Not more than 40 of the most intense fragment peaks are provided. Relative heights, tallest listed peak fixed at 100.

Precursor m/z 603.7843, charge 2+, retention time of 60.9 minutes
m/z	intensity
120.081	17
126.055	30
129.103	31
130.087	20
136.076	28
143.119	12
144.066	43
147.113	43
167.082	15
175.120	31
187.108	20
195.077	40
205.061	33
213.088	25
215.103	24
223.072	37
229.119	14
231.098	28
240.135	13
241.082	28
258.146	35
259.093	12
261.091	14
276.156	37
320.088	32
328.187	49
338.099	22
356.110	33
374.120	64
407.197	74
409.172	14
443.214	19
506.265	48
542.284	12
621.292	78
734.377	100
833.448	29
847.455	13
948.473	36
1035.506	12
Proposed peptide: (+42.01)-ESDVIDVMEK
How sure: high, 99%
Mods: acetylation on the N-terminus | Theoretical neutral mass: 1205.5486 Da | Precursor error: +4.5 ppm | Protein match: Sorbin and SH3 domain-containing protein 2 (SORBS2, O94875) | Position in protein: 1064-1073 | Protein's organism: Homo sapiens | Observed mass: 1205.554 Da | Residues the ladder does not order: none
Interpreted peaks:
120.081	17	?
126.055	30	?
129.103	31	y1-H2O+
130.087	20	y1-NH3+
136.076	28	?
143.119	12	?
144.066	43	a1+
147.113	43	y1+
167.082	15	?
175.120	31	?
187.108	20	int DV-CO
195.077	40	?
205.061	33	?
213.088	25	?
215.103	24	int DV
223.072	37	?
229.119	14	int ID
231.098	28	a2+
240.135	13	?
241.082	28	b2-H2O+
258.146	35	y2-H2O+
259.093	12	b2+
261.091	14	int ME
276.156	37	y2+
320.088	32	?
328.187	49	int DVI
338.099	22	?
356.110	33	b3-H2O+
374.120	64	b3+
407.197	74	y3+
409.172	14	?
443.214	19	int DVID
506.265	48	y4+
542.284	12	?
621.292	78	y5+
734.377	100	y6+
833.448	29	y7+
847.455	13	?
948.473	36	y8+
1035.506	12	y9+

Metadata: The sample comes from Homo sapiens. The sample: clinical group: histologically normal; time: adult; material: heart; extract: SDS-PAGE gel protein fractionation; method: gel fractionation, LTQ Orbitrap Elite; fraction: 01. Proteins were cut into peptides with trypsin. For these spectra the fragmentation method was HCD.